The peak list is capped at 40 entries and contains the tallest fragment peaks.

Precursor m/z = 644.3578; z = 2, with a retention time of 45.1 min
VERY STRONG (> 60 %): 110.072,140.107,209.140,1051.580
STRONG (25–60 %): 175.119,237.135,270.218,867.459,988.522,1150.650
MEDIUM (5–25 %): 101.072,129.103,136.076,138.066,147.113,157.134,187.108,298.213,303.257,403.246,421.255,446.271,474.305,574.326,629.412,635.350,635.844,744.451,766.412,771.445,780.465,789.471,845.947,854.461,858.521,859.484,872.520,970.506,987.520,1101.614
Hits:
#1 HVK(prop)TYEVSLR (0.90)
Modifications: propionylation on K3; Monoisotopic mass: 1286.6983 Da; Mass error: +2.1 ppm; Matched intensity: 56%; Backbone bonds with an ion: 6 of 9; From protein: DNA damage-binding protein 1 (DDB1, Q16531); Position in protein: 189-198; Residues whose order the peaks leave open: Y5-E6, V7-L9
Labelled peaks:
| m/z | ion |
|---|---|
| 110.072 | immonium H |
| 136.076 | immonium Y |
| 175.119 | y1 |
| 187.108 | int. VS |
| 209.140 | a2 |
| 237.135 | b2 |
| 403.246 | b3-H2O |
| 421.255 | b3 |
| 474.305 | y4 |
| 635.350 | prec-H2O++ |
| 635.844 | prec-NH3++ |
| 766.412 | y6 |
| 867.459 | y7 |
| 1051.580 | y8 |
| 1150.650 | y9 |

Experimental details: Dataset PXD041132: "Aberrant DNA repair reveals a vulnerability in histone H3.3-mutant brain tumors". The specimen is from Homo sapiens. Sample conditions: strain: U2OS; material: cells (histone gel bands from total extract). The digest was prepared with trypsin. Recorded with HCD fragmentation (instrument: Q Exactive HF).